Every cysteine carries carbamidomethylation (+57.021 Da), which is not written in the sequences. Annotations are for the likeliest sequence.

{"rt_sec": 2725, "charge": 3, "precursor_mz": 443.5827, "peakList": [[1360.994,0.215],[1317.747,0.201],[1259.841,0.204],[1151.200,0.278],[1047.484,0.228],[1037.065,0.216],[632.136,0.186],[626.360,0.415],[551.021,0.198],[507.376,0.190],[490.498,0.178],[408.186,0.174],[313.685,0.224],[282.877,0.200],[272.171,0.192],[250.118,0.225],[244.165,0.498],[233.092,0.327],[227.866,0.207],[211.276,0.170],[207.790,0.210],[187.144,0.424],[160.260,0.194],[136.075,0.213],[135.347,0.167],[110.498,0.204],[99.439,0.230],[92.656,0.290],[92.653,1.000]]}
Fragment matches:
| m/z | ion |
|---|---|
| 272.171 | y2 |
| 626.360 | y5 |
| 313.685 | y5++ |
| 250.118 | a2 |
| 136.075 | immonium Y |
Proposed peptides:
- NYLQALPEKPR (60%)
Precursor neutral mass: 1327.726 Da

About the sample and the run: Taxonomy: Sparus aurata. Sample details: material: skin mucus; treatment: hypoxia. Peptides were generated by digestion with trypsin. These spectra were measured on Q Exactive.